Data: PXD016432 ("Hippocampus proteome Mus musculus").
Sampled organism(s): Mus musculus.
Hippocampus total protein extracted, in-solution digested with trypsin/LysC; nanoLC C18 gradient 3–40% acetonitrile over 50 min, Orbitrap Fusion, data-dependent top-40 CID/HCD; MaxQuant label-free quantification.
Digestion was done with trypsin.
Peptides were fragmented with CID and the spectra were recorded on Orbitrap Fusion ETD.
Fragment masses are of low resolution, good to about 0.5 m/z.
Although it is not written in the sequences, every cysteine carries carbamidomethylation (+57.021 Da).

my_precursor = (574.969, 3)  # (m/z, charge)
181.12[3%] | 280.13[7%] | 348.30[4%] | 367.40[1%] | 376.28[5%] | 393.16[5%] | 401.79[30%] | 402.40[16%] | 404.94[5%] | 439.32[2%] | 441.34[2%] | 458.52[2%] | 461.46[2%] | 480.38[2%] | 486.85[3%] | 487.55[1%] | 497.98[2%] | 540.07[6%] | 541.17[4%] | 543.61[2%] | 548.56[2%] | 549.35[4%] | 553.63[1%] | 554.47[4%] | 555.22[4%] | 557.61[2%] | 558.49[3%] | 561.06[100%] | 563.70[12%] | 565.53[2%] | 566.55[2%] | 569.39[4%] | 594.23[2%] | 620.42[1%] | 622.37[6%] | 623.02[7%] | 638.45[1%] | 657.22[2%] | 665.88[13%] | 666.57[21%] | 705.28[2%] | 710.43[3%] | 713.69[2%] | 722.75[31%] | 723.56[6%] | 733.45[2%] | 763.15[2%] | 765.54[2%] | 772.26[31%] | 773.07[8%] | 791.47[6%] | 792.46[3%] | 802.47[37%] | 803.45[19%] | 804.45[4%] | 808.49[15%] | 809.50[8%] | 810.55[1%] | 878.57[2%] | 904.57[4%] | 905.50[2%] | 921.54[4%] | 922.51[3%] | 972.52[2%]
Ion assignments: 802.47 -> y6 | 401.79 -> y6++ | 972.52 -> y8 | 486.85 -> y8++ | 622.37 -> y11++ | 665.88 -> y12++ | 722.75 -> y13++ | 772.26 -> y14++ | 181.12 -> b1 | 280.13 -> b2 | 393.16 -> b3 | 808.49 -> b8 | 404.94 -> b8++ | 921.54 -> b9 | 461.46 -> b9++ | 733.45 -> b7-H2O | 803.45 -> y6 M+1 | 809.50 -> b8 M+1 | 922.51 -> b9 M+1
ID: [+43.0058]-HVLSGTLGIPEHTYR
Certainty: fairly confident
Modifications: carbamylation on the N-terminus
Chemical formula: C76H119N23O23
Explained intensity: 46%
Cleavages seen: 7 of 14
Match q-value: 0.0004
Protein match: Thy-1 membrane glycoprotein (Thy1, P01831)
Residues: 62-76